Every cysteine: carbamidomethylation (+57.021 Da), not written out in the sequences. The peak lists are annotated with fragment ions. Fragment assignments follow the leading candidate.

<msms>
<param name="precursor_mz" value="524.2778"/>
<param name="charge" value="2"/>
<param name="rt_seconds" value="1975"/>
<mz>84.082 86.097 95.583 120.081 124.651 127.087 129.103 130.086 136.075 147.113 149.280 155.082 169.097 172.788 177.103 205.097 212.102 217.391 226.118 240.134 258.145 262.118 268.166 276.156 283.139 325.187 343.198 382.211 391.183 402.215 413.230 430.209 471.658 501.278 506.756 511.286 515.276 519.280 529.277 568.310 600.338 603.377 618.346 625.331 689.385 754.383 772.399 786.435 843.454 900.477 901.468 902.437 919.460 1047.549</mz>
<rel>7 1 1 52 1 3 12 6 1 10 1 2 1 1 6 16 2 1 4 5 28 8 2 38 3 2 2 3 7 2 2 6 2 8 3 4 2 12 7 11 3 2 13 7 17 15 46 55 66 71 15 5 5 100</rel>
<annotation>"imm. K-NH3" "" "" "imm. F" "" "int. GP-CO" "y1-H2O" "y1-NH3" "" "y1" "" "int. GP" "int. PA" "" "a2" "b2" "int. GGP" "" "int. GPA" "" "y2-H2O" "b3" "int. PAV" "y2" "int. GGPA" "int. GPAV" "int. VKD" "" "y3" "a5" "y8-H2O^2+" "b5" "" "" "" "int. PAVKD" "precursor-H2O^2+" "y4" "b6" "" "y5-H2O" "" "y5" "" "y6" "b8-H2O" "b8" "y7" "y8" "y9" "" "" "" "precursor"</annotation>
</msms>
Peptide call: FGGPAVKDEK
Confidence in the match: confident
PTMs: none
Theoretical neutral mass: 1046.5397 Da
Precursor mass error: +1.3 ppm
Explained intensity: 90%
Order not shown by the fragments: none

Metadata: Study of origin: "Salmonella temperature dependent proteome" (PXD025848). The sample is from Salmonella enterica subsp. enterica serovar Typhimurium str. 14028S. Experimental condition: strain: 14028s (NCTC 12023); genotype: wild type; material: whole cell lysate; treatment: growth temperature 20 °C; medium: LB medium. Cleavage enzyme: trypsin. Acquired on Q Exactive.